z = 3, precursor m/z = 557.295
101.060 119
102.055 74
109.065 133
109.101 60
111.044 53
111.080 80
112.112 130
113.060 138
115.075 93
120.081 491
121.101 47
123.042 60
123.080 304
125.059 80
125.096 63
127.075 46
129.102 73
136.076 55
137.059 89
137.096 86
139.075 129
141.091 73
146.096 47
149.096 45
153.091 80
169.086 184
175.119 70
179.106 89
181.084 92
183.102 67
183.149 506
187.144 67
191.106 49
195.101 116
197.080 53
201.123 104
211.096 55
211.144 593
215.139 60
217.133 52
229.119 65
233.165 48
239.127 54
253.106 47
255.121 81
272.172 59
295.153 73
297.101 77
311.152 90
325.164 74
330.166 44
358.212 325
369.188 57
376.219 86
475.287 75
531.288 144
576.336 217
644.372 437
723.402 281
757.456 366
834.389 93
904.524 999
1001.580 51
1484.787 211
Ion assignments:
376.219: y3+
475.287: y4+
576.336: y5+
723.402: y6+
229.119: b2+
330.166: b3+
834.389: b7+
129.102: y1-H2O+
358.212: y3-H2O+
201.123: a2+
102.055: immonium E
120.081: immonium F
Suggested sequence: VETLFEDIFTVTQK, 99%
Calculated mass: 1668.8611 Da | Intensity explained: 22% | Measured neutral mass: 1668.863 Da | Stretches of unproven order: V1-E2, L4-D7, T12-K14

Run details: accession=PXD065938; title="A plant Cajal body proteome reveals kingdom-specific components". Sample origin: Nicotiana benthamiana. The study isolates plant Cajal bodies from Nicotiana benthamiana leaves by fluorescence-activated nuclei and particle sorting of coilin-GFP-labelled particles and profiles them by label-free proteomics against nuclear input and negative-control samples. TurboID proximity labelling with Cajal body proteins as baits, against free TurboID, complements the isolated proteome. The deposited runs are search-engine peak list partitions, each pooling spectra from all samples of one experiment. Sample conditions: material: leaf nuclear fractions and isolated Cajal bodies; extract: fluorescence-activated sorted nuclei and particles, crosslink reversed; method: label-free, Orbitrap Exploris 480, top20 HCD; pooled peak list. The digesting enzyme was trypsin. Multiply charged fragments may be listed at their singly charged m/z, since the data were charge-deconvoluted.